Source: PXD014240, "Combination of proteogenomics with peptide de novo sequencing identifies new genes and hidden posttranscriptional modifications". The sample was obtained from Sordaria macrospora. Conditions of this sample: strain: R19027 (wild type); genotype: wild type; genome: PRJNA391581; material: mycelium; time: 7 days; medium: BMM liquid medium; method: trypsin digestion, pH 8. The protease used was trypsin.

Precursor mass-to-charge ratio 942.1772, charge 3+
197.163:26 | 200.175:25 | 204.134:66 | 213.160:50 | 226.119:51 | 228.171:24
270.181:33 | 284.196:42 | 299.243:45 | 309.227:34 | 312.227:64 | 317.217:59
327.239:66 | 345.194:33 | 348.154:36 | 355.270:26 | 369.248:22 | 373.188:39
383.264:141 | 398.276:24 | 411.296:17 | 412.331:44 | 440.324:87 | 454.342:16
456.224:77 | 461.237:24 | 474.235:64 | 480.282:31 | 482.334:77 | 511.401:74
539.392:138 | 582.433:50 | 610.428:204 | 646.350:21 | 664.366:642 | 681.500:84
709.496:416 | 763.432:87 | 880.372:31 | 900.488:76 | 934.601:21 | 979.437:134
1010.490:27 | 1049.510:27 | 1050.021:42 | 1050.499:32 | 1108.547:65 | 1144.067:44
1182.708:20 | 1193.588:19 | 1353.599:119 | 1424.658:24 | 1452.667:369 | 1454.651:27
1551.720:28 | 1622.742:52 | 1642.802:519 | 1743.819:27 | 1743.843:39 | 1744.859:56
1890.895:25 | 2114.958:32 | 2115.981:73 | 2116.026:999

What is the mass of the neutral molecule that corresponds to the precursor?
2823.510 Da, the result of (m/z minus 1.00728) times 3.

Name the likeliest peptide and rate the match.
KVVLVAVPGAFTPTC(+57.02)QQQHVPSYLGK
Est. probability: 0.99

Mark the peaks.
200.18: a2; 204.13: y2; 213.16: internal VL; 226.12: internal PGA; 228.17: b2; 270.18: internal VAV; 284.20: internal LVA; 299.24: a3; 309.23: b3-H2O; 312.23: internal VVL; 317.22: y3; 327.24: b3; 348.15: internal PSY; 373.19: internal PGAF; 383.26: internal VLVA; 411.30: internal VVLV; 412.33: a4; 440.32: b4; 461.24: internal PSYL; 474.24: internal PGAFT; 480.28: y4; 539.39: b5; 582.43: a6; 610.43: b6; 646.35: y6-H2O; 664.37: y6; 681.50: a7; 709.50: b7; 763.43: y7; 900.49: y8; 934.60: b10; 1049.51: y19-H2O^2; 1182.71: b12; 1642.80: y14; 1743.84: y15; 1744.86: y15+i; 1890.90: y16; 2116.03: y19